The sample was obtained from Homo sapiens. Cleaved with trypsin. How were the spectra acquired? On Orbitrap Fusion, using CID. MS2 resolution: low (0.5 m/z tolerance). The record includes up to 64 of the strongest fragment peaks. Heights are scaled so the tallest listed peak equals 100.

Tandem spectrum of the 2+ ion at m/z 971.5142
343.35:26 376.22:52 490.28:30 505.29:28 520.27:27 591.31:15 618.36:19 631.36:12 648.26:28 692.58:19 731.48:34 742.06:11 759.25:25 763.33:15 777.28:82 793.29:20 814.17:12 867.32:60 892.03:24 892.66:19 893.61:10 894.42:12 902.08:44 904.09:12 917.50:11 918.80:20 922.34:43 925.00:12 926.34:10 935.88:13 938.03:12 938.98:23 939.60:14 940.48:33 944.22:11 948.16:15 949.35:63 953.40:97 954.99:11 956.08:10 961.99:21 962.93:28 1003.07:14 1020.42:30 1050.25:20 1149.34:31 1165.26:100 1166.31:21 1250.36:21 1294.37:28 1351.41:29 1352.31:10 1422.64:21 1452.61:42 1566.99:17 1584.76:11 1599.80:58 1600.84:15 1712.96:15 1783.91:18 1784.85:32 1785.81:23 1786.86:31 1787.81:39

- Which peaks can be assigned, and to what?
  1165.26 -> b8+, 777.28 -> y5+, 1599.80 -> y12+, 376.22 -> y1+, 922.34 -> b6+, 1452.61 -> y11+, 1149.34 -> y8+, 490.28 -> b2+, 1020.42 -> y7+, 1351.41 -> y10+, 1294.37 -> b9+, 648.26 -> y4+, 520.27 -> y3+, 343.35 -> b1+, 759.25 -> y5-H2O+, 1422.64 -> b10+, 1250.36 -> y9+, 1166.31 -> b8+ isotope, 793.29 -> b5+, 1050.25 -> b7+, 591.31 -> b3+, 1600.84 -> y12+ isotope, 894.42 -> a6+, 1352.31 -> y10+ isotope

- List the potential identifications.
  (+229.16)-LFTTTEQDEQGSK(+229.16) (prob. 99%)

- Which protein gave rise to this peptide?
  Inositol 1,4,5-trisphosphate-gated calcium channel ITPR3 (ITPR3, Q14573), residues 2155 to 2167.

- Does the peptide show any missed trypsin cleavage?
  Count: 0.

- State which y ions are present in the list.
  y1, y3, y4, y5, y7, y8, y9, y10, y11 and y12.